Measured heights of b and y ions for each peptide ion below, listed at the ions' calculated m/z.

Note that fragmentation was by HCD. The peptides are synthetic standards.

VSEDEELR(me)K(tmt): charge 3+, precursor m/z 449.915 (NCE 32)
187.108 4 b2+
330.242 6 y3++
376.276 4 y1+
394.763 3 y4++
459.285 12 y5++
516.798 15 y6++
581.319 33 y7++
624.835 100 y8++

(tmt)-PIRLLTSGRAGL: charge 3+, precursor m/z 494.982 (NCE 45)
132.102 41 y1+
189.123 37 y2+
260.160 7 y3+
298.708 53 b3++
327.223 5 b1+
355.250 7 b4++
411.792 9 b5++
416.262 4 y4+
440.307 71 b2+
462.316 7 b6++
473.283 20 y5+
505.832 15 b7++
522.320 7 y10++
534.342 24 b8++
560.315 55 y6+
578.862 3 y11++
596.408 4 b3+
661.363 100 y7+
774.447 52 y8+
887.531 28 y9+
1067.677 4 b8+

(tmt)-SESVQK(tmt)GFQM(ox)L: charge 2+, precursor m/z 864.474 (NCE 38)
132.102 2 y1+
279.137 4 y2+
317.202 20 b1+
446.245 34 b2+
533.277 32 b3+
559.335 34 b6++
587.845 35 b7++
632.345 29 b4+
661.379 59 b8++
725.409 100 b9++
760.404 32 b5+
798.926 9 b10++
968.544 4 y6+
1096.602 2 y7+
1117.662 5 b6+
1174.683 5 b7+
1195.671 1 y8+
1321.752 5 b8+

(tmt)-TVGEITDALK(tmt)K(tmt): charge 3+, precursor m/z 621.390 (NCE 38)
331.218 21 b1+
367.270 3 y2++
376.276 19 y1+
423.812 4 y3++
430.286 13 b2+
459.331 100 y4++
487.308 5 b3+
516.845 6 y5++
567.368 8 y6++
616.350 22 b4+
623.910 11 y7++
688.432 3 y8++
716.942 20 y9++
729.434 8 b5+
733.534 7 y2+
743.948 7 b10++
766.477 16 y10++
830.482 4 b6+
846.618 3 y3+
917.655 4 y4+
945.509 26 b7+
1016.546 3 b8+
1032.682 2 y5+
1129.630 2 b9+
1133.729 3 y6+
1375.856 1 y8+

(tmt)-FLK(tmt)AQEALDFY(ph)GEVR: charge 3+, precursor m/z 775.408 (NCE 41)
175.119 70 y1+
274.187 75 y2+
377.239 44 b1+
424.294 20 b3++
459.812 17 b4++
460.251 8 y4+
490.323 21 b2+
523.842 41 b5++
588.363 65 b6++
623.882 50 b7++
680.424 13 b8++
703.281 11 y5+
737.937 100 b9++
811.471 10 b10++
850.349 60 y6+
961.497 10 b12++
965.376 14 y7+
1078.460 9 y8+
1149.498 9 y9+

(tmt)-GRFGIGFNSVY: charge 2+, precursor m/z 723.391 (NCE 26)
182.081 4 y1+
281.150 4 y2+
380.737 1 b5++
409.248 1 b6++
443.293 1 b2+
482.782 4 b7++
539.803 13 b8++
583.319 64 b9++
590.361 1 b3+
632.854 100 b10++
647.383 1 b4+
760.467 3 b5+
817.488 1 b6+
964.557 3 b7+
1078.599 5 b8+
1159.589 1 y10+
1165.632 6 b9+
1264.700 3 b10+

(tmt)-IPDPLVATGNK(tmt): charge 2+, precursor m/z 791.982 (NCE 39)
343.254 100 b1+
376.276 16 y1+
440.307 2 b2+
490.319 8 y2+
514.819 2 y8++
547.340 21 y3+
555.334 52 b3+
648.388 20 y4+
719.425 27 y5+
765.471 3 b5+
818.493 10 y6+
864.539 2 b6+
931.577 2 y7+
935.576 1 b7+
1028.630 24 y8+
1240.710 9 y10+

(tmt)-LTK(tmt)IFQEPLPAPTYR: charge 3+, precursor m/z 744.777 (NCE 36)
175.119 33 y1+
268.645 2 y4++
338.182 3 y2+
343.254 23 b1+
352.690 7 y6++
401.284 26 b3++
439.230 2 y3+
457.758 2 y8++
457.826 33 b4++
531.360 37 b5++
536.283 20 y4+
595.389 55 b6++
607.320 6 y5+
659.910 96 b7++
704.373 100 y6+
708.437 45 b8++
764.979 46 b9++
801.560 5 b3+
813.505 2 b10++
817.457 10 y7+
849.024 15 b11++
895.014 5 y13++
914.509 98 y8+
945.538 16 y14++
1029.606 9 b14++
1043.552 19 y9+
1061.712 5 b5+
1171.611 18 y10+
1189.771 7 b6+
1318.679 17 y11+
1431.763 11 y12+
1528.950 4 b9+

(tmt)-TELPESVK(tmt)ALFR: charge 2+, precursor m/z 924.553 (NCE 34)
175.119 22 y1+
322.187 3 y2+
331.218 28 b1+
435.271 4 y3+
460.260 100 b2+
481.821 2 y6++
506.309 7 y4+
525.337 5 y7++
573.345 81 b3+
638.385 16 y9++
670.397 2 b4+
671.903 5 b8++
694.927 20 y10++
707.421 8 b9++
759.448 5 y11++
763.963 13 b10++
799.440 13 b5+
837.498 16 b11++
863.566 5 y5+
886.472 5 b6+
962.635 4 y6+
985.540 3 b7+
1049.667 17 y7+
1178.709 4 y8+
1275.762 64 y9+
1342.798 2 b8+
1388.846 16 y10+
1517.889 8 y11+
1526.919 2 b10+
1673.988 4 b11+

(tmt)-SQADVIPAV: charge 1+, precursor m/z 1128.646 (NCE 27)
286.176 1 y3+
445.261 2 b2+
516.298 3 b3+
631.325 19 b4+
730.393 37 b5+
843.477 100 b6+
940.530 2 b7+
1011.567 4 b8+

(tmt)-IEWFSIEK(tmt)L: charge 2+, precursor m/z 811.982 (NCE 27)
343.254 75 b1+
472.297 78 b2+
489.360 38 y2+
618.402 27 y3+
658.376 36 b3+
731.486 11 y4+
746.434 100 b8++
805.445 32 b4+
818.518 46 y5+
892.477 15 b5+
965.587 36 y6+
1005.561 14 b6+
1134.603 25 b7+
1151.666 38 y7+
1280.709 39 y8+